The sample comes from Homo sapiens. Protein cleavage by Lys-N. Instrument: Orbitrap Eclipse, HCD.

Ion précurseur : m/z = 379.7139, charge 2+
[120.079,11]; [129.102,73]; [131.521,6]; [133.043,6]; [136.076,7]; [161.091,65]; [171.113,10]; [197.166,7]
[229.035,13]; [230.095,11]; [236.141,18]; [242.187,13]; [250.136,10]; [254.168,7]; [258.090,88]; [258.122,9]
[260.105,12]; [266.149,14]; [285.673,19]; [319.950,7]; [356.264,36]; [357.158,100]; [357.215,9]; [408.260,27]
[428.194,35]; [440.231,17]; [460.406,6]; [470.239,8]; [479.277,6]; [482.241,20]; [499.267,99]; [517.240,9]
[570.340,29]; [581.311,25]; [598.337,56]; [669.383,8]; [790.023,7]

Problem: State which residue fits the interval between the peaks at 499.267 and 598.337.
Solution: The gap equals 99.070 and corresponds to valine (V), which has a residue mass of 99.068.

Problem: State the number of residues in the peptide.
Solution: 7 residues.

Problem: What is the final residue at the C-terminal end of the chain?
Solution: That is alanine (A).

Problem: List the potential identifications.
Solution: KLPC(cam)VAA (probable, 95%)

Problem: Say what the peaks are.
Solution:
imm C(cam) 133.04
y2 161.09
b2 242.19
b4++ 250.14
internal PC(cam)V 357.16
internal PC(cam)VA 428.19
internal LPC(cam)V 470.24
b4-NH3 482.24
b4 499.27
y5 517.24
a5 570.34
b5-NH3 581.31
b5 598.34
b6 669.38